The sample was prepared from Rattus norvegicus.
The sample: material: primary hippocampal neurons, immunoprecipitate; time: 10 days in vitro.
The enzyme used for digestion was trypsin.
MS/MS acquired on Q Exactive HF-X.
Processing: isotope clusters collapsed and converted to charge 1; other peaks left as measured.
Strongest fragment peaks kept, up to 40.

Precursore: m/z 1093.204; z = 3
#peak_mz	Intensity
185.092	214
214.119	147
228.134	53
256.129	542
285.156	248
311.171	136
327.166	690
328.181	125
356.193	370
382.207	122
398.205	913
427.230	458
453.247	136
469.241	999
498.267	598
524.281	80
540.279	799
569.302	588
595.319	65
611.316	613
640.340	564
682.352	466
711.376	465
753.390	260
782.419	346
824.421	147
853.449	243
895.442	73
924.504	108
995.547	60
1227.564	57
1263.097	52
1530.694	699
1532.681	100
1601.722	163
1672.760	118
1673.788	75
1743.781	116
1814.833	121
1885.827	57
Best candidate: (+42.01)-AAAAAAAAAAAAAAAAAAAAAAAAPSGGGGGEEERLEEK
Estimated confidence: 90%
Mods: acetylation on the N-terminus
Chemical formula: C135H221N43O52
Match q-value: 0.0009
Protein's organism: Rattus norvegicus
Order not shown by the fragments: A1-A2, P25-K39
Annotation:
185.092 → b2
214.119 → internal AAA
228.134 → a3
256.129 → b3
285.156 → internal AAAA
311.171 → internal AAAP
327.166 → b4
398.205 → b5
469.241 → b6
540.279 → b7
611.316 → b8
682.352 → b9
753.390 → b10
824.421 → b11
1263.097 → y29++
1530.694 → y15
1601.722 → y16
1672.760 → y17
1743.781 → y18
1814.833 → y19